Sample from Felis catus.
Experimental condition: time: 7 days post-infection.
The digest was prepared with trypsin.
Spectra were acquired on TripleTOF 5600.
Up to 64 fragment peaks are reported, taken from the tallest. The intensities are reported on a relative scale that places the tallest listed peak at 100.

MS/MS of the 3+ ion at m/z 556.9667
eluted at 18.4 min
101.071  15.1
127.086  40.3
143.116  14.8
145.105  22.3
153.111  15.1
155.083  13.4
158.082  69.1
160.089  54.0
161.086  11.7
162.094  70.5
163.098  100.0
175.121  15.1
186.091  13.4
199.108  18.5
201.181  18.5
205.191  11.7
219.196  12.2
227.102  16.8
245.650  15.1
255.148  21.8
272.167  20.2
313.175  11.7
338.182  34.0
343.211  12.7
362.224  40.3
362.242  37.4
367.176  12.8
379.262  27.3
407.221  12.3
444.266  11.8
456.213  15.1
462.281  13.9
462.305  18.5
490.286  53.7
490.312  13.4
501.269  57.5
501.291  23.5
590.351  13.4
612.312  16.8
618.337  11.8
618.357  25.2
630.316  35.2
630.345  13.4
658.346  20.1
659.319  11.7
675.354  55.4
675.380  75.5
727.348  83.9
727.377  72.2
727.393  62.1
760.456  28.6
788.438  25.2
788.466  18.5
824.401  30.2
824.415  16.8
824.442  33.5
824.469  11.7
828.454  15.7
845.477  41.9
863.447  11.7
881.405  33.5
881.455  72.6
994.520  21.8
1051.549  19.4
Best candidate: [+304.2054]-GQQGLGPPEGTAPR
Estimated probability: 99%
PTMs: an iTRAQ 8-plex tag on the N-terminus; Theoretical neutral mass: 1667.8898 Da; Error: -6.9 ppm; Share of listed intensity explained: 39%; Bond coverage: 11 of 13; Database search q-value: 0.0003; Protein: FYVE and coiled-coil domain containing 1 (FYCO1, A0ABI7Z9W9); Protein positions: 726-739; Protein's organism: Felis catus; Order not fixed by the main ion series: G1-Q2, G10-T11
Explained peaks:
175.121: y1
272.167: y2
343.211: y3
501.269: y5
630.316: y6
727.377: y7
824.415: y8
881.455: y9
994.520: y10
1051.549: y11
490.286: b2
618.357: b3
675.380: b4
788.466: b5
845.477: b6
255.148: y2-NH3
612.312: y6-H2O
863.447: y9-H2O
658.346: b4-NH3
828.454: b6-NH3
462.305: a2
590.351: a3
760.456: a5
101.071: immonium Q